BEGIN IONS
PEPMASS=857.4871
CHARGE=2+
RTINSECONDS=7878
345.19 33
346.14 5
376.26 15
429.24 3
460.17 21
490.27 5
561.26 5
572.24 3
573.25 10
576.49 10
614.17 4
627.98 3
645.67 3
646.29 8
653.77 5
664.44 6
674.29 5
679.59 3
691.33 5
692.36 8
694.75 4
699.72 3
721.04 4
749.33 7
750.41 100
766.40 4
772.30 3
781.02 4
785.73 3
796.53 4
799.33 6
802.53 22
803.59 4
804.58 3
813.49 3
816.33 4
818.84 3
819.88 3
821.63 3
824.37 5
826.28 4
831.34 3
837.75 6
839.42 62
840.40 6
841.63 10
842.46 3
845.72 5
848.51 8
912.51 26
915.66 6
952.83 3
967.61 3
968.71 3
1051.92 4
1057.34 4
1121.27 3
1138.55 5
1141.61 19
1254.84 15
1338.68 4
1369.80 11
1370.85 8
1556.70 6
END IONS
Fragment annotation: y1 +K[TMT6plex] (376.26) | y3 +SI (576.49) | y5 +PE (802.53) | y6 +I (915.66) | y8 +PE (1141.61) | y9 +I (1254.84) | y9²⁺ (627.98) | y10 +D (1369.80) | b1 +[TMT6plex]-N[Deamidated] (345.19) | b2 +D (460.17) | b3 +I (573.25) | b5 +PE (799.33) | b6 +I (912.51) | b8 +PE (1138.55) | b10 +SI (1338.68) | precursor-H2O²⁺ (848.51) | y5+i (803.59) | y10+i (1370.85)
Interpretation: [TMT6plex]-N[Deamidated]DIPEIPESIK[TMT6plex], 99%
PTMs: a TMT 6/10/11-plex tag on the N-terminus, deamidation on N1 and a TMT 6/10/11-plex tag on K11; Calculated monoisotopic mass: 1712.9602 Da; Bonds covered: 7 of 10; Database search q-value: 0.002; Protein: Protein scribble homolog (SCRIB, Q14160); Organism: Homo sapiens; Neutral mass: 1712.960 Da; Order not shown by the fragments: P4-E5, P7-E8, S9-I10

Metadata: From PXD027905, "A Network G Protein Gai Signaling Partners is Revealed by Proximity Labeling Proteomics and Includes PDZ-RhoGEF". The sample was obtained from Homo sapiens. The protease here was trypsin. MS instrument: Orbitrap Fusion | fragmentation: CID. The fragment scans are low resolution (about ±0.5 m/z).